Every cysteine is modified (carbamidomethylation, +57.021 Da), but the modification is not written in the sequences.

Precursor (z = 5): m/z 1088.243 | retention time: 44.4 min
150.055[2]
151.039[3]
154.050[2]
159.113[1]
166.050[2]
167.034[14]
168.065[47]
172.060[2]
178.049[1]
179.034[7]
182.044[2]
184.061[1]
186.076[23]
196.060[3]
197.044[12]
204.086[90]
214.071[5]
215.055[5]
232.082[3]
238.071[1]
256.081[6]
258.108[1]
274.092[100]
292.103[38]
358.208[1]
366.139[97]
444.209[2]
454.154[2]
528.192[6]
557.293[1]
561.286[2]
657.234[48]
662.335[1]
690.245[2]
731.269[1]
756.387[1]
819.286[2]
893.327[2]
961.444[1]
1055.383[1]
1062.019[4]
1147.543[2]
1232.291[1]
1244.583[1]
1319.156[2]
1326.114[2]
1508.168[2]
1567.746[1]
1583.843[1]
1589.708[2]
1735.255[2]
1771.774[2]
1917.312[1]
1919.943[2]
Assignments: [(159.113, "a2"), (168.065, "oxonium HexNAc-2H2O"), (186.076, "oxonium HexNAc-H2O"), (204.086, "oxonium HexNAc"), (258.108, "int QE"), (274.092, "oxonium NeuAc-H2O"), (292.103, "oxonium NeuAc"), (358.208, "y3"), (366.139, "oxonium HexHexNAc"), (444.209, "b4"), (528.192, "oxonium Hex2HexNAc"), (557.293, "b5"), (657.234, "oxonium HexHexNAcNeuAc"), (756.387, "b7"), (1062.019, "Y1^2+"), (1147.543, "y9-17"), (1244.583, "Y3^2+"), (1919.943, "Y0")]
Leading candidate: SVQEIQATFFYFTPN[Glycan:HexNAc6Hex7NeuAc4]K [90%]
PTMs: an N-glycan of composition HexNAc6Hex7NeuAc4 on N15
Chemical formula: C225H346N30O123
Calculated monoisotopic mass: 5436.1742 Da
Explained intensity: 82%
Cleavages seen: 4 of 15
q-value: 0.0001

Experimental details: Conditions of this sample: material: plasma. The protein sample was treated with trypsin for digestion. Fragmentation = HCD.